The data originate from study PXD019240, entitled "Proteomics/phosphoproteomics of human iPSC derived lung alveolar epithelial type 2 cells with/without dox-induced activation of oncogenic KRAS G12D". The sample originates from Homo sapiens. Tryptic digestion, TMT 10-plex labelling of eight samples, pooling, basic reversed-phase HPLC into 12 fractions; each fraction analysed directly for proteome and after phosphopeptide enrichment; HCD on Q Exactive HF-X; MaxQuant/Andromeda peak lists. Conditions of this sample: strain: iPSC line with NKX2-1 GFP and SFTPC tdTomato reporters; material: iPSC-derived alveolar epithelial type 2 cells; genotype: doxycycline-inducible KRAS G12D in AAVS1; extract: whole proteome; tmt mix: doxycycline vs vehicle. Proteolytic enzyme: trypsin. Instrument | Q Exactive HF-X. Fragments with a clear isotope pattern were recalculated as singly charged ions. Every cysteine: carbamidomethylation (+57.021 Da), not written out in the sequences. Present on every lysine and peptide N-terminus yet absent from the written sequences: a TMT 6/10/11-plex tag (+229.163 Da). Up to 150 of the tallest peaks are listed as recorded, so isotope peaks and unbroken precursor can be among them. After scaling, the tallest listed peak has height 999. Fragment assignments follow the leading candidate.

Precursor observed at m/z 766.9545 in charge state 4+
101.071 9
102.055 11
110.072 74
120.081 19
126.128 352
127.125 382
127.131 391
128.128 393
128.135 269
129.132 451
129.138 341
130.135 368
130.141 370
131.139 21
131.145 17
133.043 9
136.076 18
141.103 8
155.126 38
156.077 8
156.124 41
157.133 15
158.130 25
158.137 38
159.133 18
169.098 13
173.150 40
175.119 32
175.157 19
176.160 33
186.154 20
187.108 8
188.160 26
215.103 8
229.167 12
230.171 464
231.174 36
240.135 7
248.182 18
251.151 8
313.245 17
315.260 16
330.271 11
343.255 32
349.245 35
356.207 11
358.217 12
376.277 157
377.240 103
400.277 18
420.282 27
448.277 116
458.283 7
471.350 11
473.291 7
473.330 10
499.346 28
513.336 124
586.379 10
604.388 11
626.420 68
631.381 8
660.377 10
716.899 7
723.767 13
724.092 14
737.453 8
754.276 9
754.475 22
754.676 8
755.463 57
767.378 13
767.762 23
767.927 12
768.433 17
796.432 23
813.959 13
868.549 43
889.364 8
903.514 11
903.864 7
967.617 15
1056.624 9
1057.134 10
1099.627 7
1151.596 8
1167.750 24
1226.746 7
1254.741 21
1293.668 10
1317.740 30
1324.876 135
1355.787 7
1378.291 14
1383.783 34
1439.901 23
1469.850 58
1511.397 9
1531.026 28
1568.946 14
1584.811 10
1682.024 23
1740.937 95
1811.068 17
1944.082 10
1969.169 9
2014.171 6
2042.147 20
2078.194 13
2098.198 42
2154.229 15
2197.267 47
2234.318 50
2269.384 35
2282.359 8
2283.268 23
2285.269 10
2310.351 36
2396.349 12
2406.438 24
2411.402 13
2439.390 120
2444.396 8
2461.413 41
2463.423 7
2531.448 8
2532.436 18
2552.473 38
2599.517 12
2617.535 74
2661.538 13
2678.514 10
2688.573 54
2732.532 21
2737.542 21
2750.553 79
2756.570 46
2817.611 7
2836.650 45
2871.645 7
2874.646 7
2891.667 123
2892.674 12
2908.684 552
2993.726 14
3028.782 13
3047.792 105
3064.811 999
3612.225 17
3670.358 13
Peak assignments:
  376.277 y1
  513.336 y2
  626.420 y3
  755.463 y4
  868.549 y5
  967.617 y6
  1324.876 y7
  1439.901 y8
  1568.946 y9
  1682.024 y10
  1811.068 y11
  2269.384 y13
  2406.438 y14
  2617.535 y16
  2688.573 y17
  377.240 b1
  448.277 b2
  796.432 b5
  1254.741 b7
  1383.783 b8
  1740.937 b11
  2098.198 b12
  2197.267 b13
  2310.351 b14
  2439.390 b15
  2552.473 b16
  737.453 y4-H2O
  2599.517 y16-H2O
  349.245 a1
  420.282 a2
  768.433 a5
  1226.746 a7
  1355.787 a8
  2282.359 a14
  2411.402 a15
  3064.811 prec
  102.055 Imm-E
  110.072 Imm-H
  120.081 Imm-F
  230.171 tag ion
  126.128 tag reporter
  127.125 tag reporter
  127.131 tag reporter
  128.128 tag reporter
  128.135 tag reporter
  129.132 tag reporter
  129.138 tag reporter
  130.135 tag reporter
  130.141 tag reporter
  131.139 tag reporter
  131.145 tag reporter
  231.174 tag ion iso1
Possible identities:
#1 FAPNHTKELEDKVIELHK	0.99
Elemental formula: C129[13C]16H234N30[15N]4O37; Theoretical neutral mass: 3063.7892 Da; Mass error: -0.1 ppm; Protein: Band 4.1-like protein 3 (EPB41L3, Q9Y2J2); Residues: 255-272; Species: Homo sapiens; Order not fixed by the main ion series: P3-N4, T6-K7